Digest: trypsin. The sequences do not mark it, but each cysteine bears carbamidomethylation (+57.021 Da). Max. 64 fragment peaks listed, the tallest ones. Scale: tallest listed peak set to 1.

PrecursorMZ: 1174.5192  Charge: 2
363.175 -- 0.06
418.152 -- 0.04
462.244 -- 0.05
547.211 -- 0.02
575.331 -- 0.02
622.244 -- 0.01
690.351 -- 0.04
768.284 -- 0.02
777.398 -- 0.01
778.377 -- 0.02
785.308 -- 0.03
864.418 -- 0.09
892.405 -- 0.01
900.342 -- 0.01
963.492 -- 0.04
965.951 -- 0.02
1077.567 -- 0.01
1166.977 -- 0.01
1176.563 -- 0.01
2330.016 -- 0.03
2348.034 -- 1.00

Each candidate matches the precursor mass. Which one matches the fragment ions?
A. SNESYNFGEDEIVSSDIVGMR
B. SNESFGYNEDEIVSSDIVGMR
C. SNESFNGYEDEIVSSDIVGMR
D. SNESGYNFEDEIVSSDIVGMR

SNESFGYNEDEIVSSDIVGMR, candidate B.

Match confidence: confident
Assigned peaks:
mz,ion
2348.034,precursor
864.418,y8
363.175,y3
462.244,y4
418.152,b4
690.351,y6
963.492,y9
785.308,b7
768.284,b7-NH3
547.211,b5-H2O
575.331,y5
965.951,y17++
777.398,y7
622.244,b6
892.405,y16++